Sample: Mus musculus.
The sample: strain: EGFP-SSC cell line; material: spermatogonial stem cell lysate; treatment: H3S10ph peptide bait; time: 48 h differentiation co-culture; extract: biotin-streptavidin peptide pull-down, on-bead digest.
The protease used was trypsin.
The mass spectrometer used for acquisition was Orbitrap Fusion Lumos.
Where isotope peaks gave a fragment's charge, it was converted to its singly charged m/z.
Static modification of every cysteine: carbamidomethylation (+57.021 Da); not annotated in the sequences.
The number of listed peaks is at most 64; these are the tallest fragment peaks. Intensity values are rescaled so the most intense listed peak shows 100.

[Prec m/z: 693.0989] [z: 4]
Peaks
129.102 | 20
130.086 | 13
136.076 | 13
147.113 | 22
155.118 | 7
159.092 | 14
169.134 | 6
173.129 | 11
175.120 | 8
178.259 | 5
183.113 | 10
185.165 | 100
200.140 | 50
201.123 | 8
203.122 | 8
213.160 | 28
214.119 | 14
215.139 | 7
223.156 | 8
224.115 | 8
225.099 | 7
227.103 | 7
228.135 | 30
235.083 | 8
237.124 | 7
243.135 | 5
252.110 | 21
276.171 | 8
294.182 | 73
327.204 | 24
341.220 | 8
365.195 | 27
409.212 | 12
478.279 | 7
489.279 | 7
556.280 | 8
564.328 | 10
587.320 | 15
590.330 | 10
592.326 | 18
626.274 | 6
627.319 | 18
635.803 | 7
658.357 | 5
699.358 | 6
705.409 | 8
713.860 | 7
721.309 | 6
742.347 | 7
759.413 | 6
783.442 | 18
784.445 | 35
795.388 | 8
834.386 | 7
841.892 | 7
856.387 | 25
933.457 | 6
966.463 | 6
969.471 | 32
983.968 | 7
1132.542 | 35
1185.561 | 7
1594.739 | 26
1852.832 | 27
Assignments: 147.11 is y1 +K, 294.18 is y2 +F, 409.21 is y3 +D, 556.28 is y4 +F, 627.32 is y5 +A, 742.35 is y6 +D, 856.39 is y7 +N, 969.47 is y8 +I, 1132.54 is y9 +Y, 1594.74 is y14, 1852.83 is y17 +GNS, 213.16 is b2 +LV, 327.20 is b3 +N, 129.10 is y1-H2O, 130.09 is y1-NH3, 276.17 is y2-H2O, 185.17 is a2, 200.14 is NI-CO internal, 214.12 is VN internal, 224.12 is NH-CO internal, 228.14 is NI internal, 252.11 is NH internal, 341.22 is NII internal, 365.20 is INH internal, 478.28 is IINH internal, 626.27 is PNGGHY internal, 136.08 is Y immonium
Likeliest peptide: LVNIINHIGNSPNGGHYINDAFDFK
Confidence: near certain
PTMs: none; Precursor mass error: -0.2 ppm; Matched intensity: 66%; Backbone bonds with an ion: 13 of 24; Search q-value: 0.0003; Protein: Ubiquitin carboxyl-terminal hydrolase 26 (Usp26, Q99MX1); Location: 756-780; Observed mass: 2768.366 Da